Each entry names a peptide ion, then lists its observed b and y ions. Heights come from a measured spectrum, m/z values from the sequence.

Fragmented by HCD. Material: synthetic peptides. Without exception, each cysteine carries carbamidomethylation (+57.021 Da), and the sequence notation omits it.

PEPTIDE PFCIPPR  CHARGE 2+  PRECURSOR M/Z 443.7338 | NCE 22
175.1190 70 y1
245.1284 400 b2
272.1717 30 y2
321.6732 40 y5 2+
369.2245 629 y3
395.2074 130 y6 2+
405.1591 380 b3
482.3085 320 y4
518.2432 140 b4
642.3392 999 y5
789.4076 320 y6

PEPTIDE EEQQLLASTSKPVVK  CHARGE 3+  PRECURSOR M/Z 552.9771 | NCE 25
147.1128 40 y1
259.0925 80 b2
379.7422 40 y7 2+
387.1510 10 b3
423.2582 230 y8 2+
442.3024 30 y4
458.7767 859 y9 2+
515.3188 999 y10 2+
571.8608 749 y11 2+
628.2937 20 b5
635.8901 559 y12 2+
657.4294 30 y6
699.9194 280 y13 2+
758.4771 20 y7
764.4407 20 y14 2+
845.5091 40 y8
916.5462 40 y9
1029.6302 10 y10

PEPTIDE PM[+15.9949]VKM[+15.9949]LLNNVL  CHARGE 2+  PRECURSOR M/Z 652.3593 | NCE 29
132.1019 110 y1
231.1703 160 y2
245.0954 160 b2
344.1638 80 b3
480.2563 180 b8 2+
537.2777 999 b9 2+
586.8120 589 b10 2+
732.3783 90 b6
845.4623 130 b7
959.5052 210 b8
1073.5482 130 b9

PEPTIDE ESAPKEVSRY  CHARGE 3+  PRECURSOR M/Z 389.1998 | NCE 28
182.0812 20 y1
262.6450 10 y4 2+
338.1823 30 y2
391.2138 230 y6 2+
425.2143 549 y3
439.7402 999 y7 2+
475.2587 220 y8 2+
518.7747 130 y9 2+
524.2827 240 y4
653.3253 330 y5
781.4203 100 y6
878.4730 20 y7

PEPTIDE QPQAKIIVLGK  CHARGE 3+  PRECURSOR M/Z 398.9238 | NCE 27
147.1128 250 y1
204.1343 819 y2
208.6470 50 y4 2+
226.1186 30 b2
265.1891 60 y5 2+
317.2183 859 y3
321.7311 40 y6 2+
385.7786 80 y7 2+
416.2867 999 y4
421.2971 120 y8 2+
485.3264 30 y9 2+
524.8293 70 b10 2+
529.3708 689 y5
533.8528 100 y10 2+
553.3093 30 b5
642.4549 290 y6
770.5499 40 y7
841.5870 30 y8

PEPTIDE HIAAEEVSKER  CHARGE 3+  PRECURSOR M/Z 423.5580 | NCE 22
175.1190 40 y1
216.6319 10 y3 2+
251.1503 290 b2
260.1479 110 y4 2+
261.6372 10 b5 2+
304.1616 60 y2
309.6821 200 y5 2+
322.1874 20 b3
326.1585 50 b6 2+
374.2034 190 y6 2+
375.6927 20 b7 2+
393.2245 70 b4
419.2087 20 b8 2+
432.2565 110 y3
438.7247 50 y7 2+
474.2433 90 y8 2+
509.7618 999 y9 2+
519.2885 500 y4
522.2671 220 b5
547.7775 30 b10 2+
566.3038 380 y10 2+
618.3569 110 y5
651.3097 390 b6
747.3995 50 y6
750.3781 60 b7
876.4421 20 y7
947.4792 10 y8

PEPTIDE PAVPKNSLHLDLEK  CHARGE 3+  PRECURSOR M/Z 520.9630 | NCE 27
147.1128 113 y1
169.0972 452 b2
268.1656 245 b3
276.1554 19 y2
377.7083 75 y6 2+
389.2395 75 y3
472.7693 38 b9 2+
504.2664 38 y4
534.7878 19 y9 2+
586.8248 94 b11 2+
598.8353 57 y10 2+
617.3505 75 y5
647.3617 999 y11 2+
696.8959 226 y12 2+
707.8881 94 b13 2+
732.4145 151 y13 2+
754.4094 94 y6
954.5255 19 y8
1068.5684 38 y9

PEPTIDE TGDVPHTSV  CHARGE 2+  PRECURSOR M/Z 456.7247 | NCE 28
118.0863 40 y1
159.0764 390 b2
205.1183 50 y2
274.1034 659 b3
304.1454 20 b6 2+
306.1660 20 y3
354.6692 20 b7 2+
373.1718 60 b4
398.1852 20 b8 2+
443.2249 120 y4
470.2245 10 b5
540.2776 999 y5
607.2834 80 b6
639.3461 210 y6
708.3311 20 b7
754.3730 290 y7
795.3632 20 b8
811.3945 410 y8

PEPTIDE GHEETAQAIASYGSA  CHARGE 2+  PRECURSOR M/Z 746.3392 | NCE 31
177.0870 360 y2
195.0876 120 b2
234.1084 230 y3
324.1302 100 b3
377.1617 120 b7 2+
397.1718 280 y4
412.6803 450 b8 2+
453.1729 110 b4
469.2223 330 b9 2+
484.2038 140 y5
504.7409 170 b10 2+
554.2205 90 b5
555.2409 180 y6
625.2576 180 b6
658.2993 30 b13 2+
668.3250 40 y7
753.3162 380 b7
824.3533 999 b8
937.4374 589 b9
938.4578 200 y10
1008.4745 370 b10
1095.5065 220 b11
1258.5698 50 b12
1315.5913 40 b13

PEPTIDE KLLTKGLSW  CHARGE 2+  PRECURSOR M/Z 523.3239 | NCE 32
205.0972 595 y1
242.1863 214 b2
292.1292 761 y2
355.2704 143 b3
421.2789 71 b8 2+
456.3181 119 b4
462.2347 24 y4
584.4130 119 b5
590.3297 381 y5
641.4344 48 b6
691.3774 500 y6
754.5186 190 b7
804.4614 999 y7
841.5505 190 b8
917.5455 523 y8

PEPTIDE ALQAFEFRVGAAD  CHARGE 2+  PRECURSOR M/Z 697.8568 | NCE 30
134.0448 50 y1
185.1284 390 b2
205.0819 220 y2
313.1870 659 b3
333.1405 30 y4
384.2242 260 b4
432.2089 60 y5
531.2925 90 b5
588.3100 240 y6
605.7962 40 y11 2+
660.3351 40 b6
735.3784 569 y7
864.4210 559 y8
963.5047 80 b8
1011.4894 959 y9
1062.5731 70 b9
1082.5265 999 y10
1119.5946 50 b10
1190.6317 80 b11
1210.5851 220 y11

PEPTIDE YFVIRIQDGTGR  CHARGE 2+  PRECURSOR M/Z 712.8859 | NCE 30
175.1190 110 y1
311.1390 230 b2
390.2096 999 y4
410.2074 90 b3
451.7438 10 y8 2+
505.2365 20 y5
523.2915 10 b4
557.8200 20 y10 2+
631.3542 20 y11 2+
633.2951 80 y6
679.3926 60 b5
746.3792 110 y7
920.5353 40 b7
1035.5621 879 b8
1250.6528 60 b11

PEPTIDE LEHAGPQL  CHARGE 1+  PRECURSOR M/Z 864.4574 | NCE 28
260.1605 20 y2
357.2133 350 y3
380.1928 859 b3
414.2347 250 y4
451.2299 909 b4
485.2718 300 y5
508.2514 839 b5
605.3042 80 b6
622.3307 999 y6
733.3628 460 b7
751.3734 220 y7

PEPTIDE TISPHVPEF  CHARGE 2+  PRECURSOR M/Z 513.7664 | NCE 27
166.0863 999 y1
215.1390 410 b2
295.1288 30 y2
302.1711 60 b3
392.1816 250 y3
536.2827 60 b5
628.3090 200 y5
635.3511 80 b6
725.3617 120 y6
812.3937 679 y7
861.4465 470 b8